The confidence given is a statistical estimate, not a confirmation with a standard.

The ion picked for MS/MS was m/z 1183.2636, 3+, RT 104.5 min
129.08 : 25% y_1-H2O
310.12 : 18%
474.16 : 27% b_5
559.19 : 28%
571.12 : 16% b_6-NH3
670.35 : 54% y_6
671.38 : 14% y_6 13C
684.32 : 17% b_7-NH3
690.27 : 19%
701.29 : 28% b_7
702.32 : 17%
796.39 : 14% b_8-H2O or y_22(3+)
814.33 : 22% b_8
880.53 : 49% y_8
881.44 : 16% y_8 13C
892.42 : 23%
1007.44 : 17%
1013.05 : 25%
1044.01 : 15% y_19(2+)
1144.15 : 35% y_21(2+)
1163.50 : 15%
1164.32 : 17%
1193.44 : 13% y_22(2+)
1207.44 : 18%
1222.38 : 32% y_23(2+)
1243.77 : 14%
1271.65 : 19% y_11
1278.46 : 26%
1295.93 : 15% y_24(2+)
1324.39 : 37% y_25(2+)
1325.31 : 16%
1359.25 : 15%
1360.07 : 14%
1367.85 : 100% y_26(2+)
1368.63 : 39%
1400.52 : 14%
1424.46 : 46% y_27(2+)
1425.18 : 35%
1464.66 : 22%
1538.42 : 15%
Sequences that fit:
- AAEDSNLISGFGVAEGSEKVAEDEFDPIPVLITK [90%]
Molecular formula: C157H247N37O56 | Calculated mass: 3546.7617 Da | Mass error: +2.0 ppm | Explained intensity: 59% | Backbone bonds with an ion: 12 of 33 | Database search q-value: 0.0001 | Protein's organism: Mus musculus

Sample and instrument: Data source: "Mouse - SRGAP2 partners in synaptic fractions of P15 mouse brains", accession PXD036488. The sample was taken from Mus musculus. Sample details: strain: Swiss; material: brain synaptic membrane fraction; time: postnatal day 15; extract: co-immunoprecipitation, on-bead tryptic digest. enzyme=trypsin. The instrument in this experiment was Orbitrap Fusion; ions were fragmented by HCD. The fragment scans are low resolution (about ±0.5 m/z).